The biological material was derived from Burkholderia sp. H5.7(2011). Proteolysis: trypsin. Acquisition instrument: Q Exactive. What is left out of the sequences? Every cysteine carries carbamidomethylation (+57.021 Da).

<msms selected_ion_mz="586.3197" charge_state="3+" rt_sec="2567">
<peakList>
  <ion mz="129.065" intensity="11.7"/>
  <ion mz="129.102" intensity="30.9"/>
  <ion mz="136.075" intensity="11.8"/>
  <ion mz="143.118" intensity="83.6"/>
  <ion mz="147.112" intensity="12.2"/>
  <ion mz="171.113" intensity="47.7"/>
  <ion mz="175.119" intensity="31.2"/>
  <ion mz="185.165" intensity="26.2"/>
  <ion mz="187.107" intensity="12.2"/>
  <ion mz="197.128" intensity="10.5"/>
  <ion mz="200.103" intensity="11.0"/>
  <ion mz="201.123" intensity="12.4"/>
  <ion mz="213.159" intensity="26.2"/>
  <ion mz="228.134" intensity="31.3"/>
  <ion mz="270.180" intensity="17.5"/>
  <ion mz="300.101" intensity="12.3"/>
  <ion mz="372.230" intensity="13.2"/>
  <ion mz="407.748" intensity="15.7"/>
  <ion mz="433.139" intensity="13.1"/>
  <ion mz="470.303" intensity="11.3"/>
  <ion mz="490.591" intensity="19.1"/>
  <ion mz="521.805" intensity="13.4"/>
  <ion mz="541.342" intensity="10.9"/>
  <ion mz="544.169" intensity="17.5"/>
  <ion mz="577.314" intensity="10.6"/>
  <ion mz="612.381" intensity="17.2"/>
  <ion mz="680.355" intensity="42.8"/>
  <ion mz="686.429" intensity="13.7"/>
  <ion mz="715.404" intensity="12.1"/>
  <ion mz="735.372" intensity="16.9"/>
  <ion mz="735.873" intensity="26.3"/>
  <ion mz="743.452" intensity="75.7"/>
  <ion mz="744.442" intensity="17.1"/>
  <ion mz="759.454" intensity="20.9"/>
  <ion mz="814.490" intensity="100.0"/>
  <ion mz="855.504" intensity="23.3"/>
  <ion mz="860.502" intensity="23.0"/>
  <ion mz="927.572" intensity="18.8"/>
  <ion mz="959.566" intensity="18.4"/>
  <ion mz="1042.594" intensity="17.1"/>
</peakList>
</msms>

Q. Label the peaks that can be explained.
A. 175.119 = y1, 686.429 = y7, 743.452 = y8, 372.230 = y8(2+), 814.490 = y9, 407.748 = y9(2+), 927.572 = y10, 1042.594 = y11, 521.805 = y11(2+), 680.355 = y14(2+), 171.113 = b2, 270.180 = b3, 612.381 = y6-NH3, 577.314 = y12-H2O(2+), 735.873 = y15-NH3(2+), 143.118 = a2, 129.065 = internal-AG, 185.165 = internal-IV-CO, 213.159 = internal-IV, 228.134 = internal-VQ, 433.139 = internal-GMED

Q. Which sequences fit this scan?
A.
#1 GIVQGMEDIAGGGGKLVR, high, 99%

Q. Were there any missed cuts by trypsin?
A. Cleavage did not occur after K15; the total is 1.

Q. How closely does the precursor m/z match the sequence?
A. Error +4.0 ppm vs. calculated m/z 586.3173.